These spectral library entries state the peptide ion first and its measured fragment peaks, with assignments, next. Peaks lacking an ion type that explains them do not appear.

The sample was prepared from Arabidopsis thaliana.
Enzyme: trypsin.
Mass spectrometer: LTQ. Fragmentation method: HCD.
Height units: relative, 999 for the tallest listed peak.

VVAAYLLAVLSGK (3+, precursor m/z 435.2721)
129.102	248	y1-H2O
136.075	566	imm Y
143.117	270	int. VA-CO
147.112	212	y1
171.113	232	int. VA
171.149	579	a2
185.128	118	int. LA
199.144	257	b2
204.133	391	y2
235.108	114	int. AY
242.148	131	int. VAA
270.180	202	b3
284.196	165	int. LAV
291.165	999	y3
306.144	357	int. AAY
341.217	277	b4
404.249	786	y4
419.227	254	int. AAYL
476.285	136	a5
503.317	530	y5
504.281	208	b5
574.354	959	y6
617.363	141	b6
687.436	406	y7
800.521	121	y8
Assignment confidence: 99%

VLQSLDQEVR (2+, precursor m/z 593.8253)
101.071	482	imm Q
158.092	122	y1-NH3
175.118	344	y1
183.112	103	int. SL-H2O
185.164	999	a2
201.123	211	int. SL
213.159	383	b2
242.149	236	int. LQ
274.186	226	y2
341.217	146	b3
403.229	122	y3
478.742	447	y8-H2O++
531.288	297	y4
646.315	384	y5
759.397	276	y6
846.429	802	y7
956.476	111	y8-H2O
957.464	259	y8-NH3
974.487	431	y8
Assignment confidence: 99%